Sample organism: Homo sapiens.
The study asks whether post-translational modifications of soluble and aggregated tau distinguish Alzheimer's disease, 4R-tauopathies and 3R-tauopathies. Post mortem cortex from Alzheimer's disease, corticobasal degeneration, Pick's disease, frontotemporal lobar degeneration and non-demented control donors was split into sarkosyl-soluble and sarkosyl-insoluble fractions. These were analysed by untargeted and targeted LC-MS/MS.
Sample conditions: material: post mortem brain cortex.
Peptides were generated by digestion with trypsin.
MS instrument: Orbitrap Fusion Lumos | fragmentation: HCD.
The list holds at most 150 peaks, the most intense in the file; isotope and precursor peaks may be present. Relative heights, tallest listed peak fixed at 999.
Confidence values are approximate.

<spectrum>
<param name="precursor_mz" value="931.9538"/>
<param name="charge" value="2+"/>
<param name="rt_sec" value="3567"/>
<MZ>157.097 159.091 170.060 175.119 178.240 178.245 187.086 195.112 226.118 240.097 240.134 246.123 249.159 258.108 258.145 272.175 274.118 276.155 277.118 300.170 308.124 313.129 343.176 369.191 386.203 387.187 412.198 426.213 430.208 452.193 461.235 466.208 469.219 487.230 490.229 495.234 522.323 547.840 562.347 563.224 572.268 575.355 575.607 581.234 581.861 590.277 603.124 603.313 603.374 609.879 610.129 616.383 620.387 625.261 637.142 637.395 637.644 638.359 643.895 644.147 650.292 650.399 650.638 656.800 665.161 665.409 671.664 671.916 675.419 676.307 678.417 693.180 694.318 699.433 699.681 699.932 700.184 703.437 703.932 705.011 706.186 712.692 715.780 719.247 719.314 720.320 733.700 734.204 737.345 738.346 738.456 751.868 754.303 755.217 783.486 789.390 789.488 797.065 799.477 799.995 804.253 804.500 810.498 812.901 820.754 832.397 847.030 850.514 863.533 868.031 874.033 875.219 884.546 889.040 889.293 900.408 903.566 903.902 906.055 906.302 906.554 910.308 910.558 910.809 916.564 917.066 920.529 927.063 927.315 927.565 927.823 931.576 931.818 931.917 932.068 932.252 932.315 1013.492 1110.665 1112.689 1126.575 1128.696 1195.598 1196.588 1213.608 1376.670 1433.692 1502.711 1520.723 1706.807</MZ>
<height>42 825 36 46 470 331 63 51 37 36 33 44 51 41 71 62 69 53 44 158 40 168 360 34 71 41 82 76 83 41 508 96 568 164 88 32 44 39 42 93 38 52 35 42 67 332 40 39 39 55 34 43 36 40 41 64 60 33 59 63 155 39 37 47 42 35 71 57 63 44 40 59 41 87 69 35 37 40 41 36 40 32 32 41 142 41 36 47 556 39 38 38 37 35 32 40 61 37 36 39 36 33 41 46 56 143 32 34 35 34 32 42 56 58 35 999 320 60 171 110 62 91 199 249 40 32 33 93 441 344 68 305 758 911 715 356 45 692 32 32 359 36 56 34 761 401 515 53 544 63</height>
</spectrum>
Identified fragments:
- 276.155: y2
- 461.235: y4
- 590.277: y5
- 737.345: y6
- 900.408: y7
- 1013.492: y8
- 1213.608: y10
- 1376.670: y11
- 1433.692: y12
- 1520.723: y13
- 1706.807: y14
- 157.097: b1
- 343.176: b2
- 430.208: b3
- 487.230: b4
- 650.292: b5
- 258.145: y2-H2O
- 386.203: y3-H2O
- 387.187: y3-NH3
- 572.268: y5-H2O
- 1195.598: y10-H2O
- 1502.711: y13-H2O
- 412.198: b3-H2O
- 469.219: b4-H2O
- 719.314: b6-H2O
- 832.397: b7-H2O
- 240.097: QE-H2O internal
- 246.123: WS-CO internal
- 258.108: QE internal
- 274.118: WS internal
- 277.118: FE internal
- 308.124: SGY internal
- 159.091: imm(W)
- 720.320: b6-H2O M+1
- 738.346: y6 M+1
Peptide: (+43.01)-LWSGYSLLYFEGQEK, probability 85%
Elemental formula: C88H123N19O26 | Mass error: +2.4 ppm | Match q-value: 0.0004 | Protein's organism: Homo sapiens | Observed mass: 1861.893 Da | Residues the ladder does not order: S6-L7, G12-Q13, E14-K15